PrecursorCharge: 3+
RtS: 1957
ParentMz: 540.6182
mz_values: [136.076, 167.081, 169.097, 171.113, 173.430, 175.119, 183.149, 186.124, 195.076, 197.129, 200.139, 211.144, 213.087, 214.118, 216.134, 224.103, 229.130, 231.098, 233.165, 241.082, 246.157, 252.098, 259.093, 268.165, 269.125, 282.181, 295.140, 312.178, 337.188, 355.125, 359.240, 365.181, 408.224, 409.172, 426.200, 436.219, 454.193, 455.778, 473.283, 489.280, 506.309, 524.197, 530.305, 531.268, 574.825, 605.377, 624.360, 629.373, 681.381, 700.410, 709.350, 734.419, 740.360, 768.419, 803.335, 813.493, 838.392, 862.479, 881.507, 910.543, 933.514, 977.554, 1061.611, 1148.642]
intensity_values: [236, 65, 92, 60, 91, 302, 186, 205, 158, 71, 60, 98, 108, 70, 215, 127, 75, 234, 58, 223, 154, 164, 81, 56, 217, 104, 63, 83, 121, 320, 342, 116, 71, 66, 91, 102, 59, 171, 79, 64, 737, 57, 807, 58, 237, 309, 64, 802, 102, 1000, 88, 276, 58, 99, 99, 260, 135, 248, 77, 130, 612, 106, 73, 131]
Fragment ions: 175.119: y1, 229.130: y2-NH3, 231.098: a2, 241.082: b2-H2O, 246.157: y2, 259.093: b2, 355.125: b3-H2O, 359.240: y3, 454.193: b4-H2O, 489.280: y4-NH3, 506.309: y4, 574.825: y10^2, 624.360: y11^2, 681.381: y12^2, 1148.642: y10
Peptide: EENVDKAQ(deam)KAFLAR, probability 0.75
Neutral mass: 1618.833 Da

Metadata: Proteolytic enzyme: trypsin. The peptide ions were fragmented by HCD; the mass spectrometer was Orbitrap Fusion.